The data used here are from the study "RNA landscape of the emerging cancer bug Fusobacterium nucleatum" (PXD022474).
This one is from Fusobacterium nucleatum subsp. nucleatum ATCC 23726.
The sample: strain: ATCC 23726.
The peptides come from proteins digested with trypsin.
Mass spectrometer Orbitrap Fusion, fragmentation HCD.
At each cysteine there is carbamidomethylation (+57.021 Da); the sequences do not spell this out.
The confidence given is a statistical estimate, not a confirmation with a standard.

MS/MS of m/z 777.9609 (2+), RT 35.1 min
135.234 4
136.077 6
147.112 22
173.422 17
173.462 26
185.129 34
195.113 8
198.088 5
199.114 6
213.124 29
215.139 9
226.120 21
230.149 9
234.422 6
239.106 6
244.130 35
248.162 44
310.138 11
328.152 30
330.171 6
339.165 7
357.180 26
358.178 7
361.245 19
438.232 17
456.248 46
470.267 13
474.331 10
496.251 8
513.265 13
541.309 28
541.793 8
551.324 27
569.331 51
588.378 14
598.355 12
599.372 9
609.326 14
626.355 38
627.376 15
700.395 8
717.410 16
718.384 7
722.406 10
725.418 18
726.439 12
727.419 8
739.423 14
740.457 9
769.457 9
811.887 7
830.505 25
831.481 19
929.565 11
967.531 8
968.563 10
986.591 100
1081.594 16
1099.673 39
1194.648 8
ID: [Delta:H(2)C(2)]-VSDKIGVIENLLTK, probable, 90%
Mods: an acetaldehyde adduct on the N-terminus
Calculated mass: 1553.9029 Da
Error: +2.8 ppm
Intensity explained: 75%
Species: Fusobacterium nucleatum
Observed mass: 1553.907 Da
Assigned peaks: 986.591 is y9; 569.331 is b5; 456.248 is b4; 248.162 is y2; 1099.673 is y10; 626.355 is b6; 244.130 is internal DK; 185.129 is a2; 328.152 is b3; 213.124 is b2; 541.309 is b10 2+; 551.324 is b5-H2O; 357.180 is internal IEN; 830.505 is y7; 147.112 is y1; 361.245 is y3; 725.418 is b7; 438.232 is b4-H2O; 717.410 is y6; 1081.594 is b10; 588.378 is y5; 609.326 is b6-NH3; 598.355 is a6; 310.138 is b3-H2O; 929.565 is y8; 474.331 is y4; 968.563 is y9-H2O; 769.457 is prec-NH3 2+; 230.149 is y2-H2O; 215.139 is internal LT; 967.531 is b9; 195.113 is b2-H2O; 700.395 is y6-NH3; 339.165 is internal IEN-H2O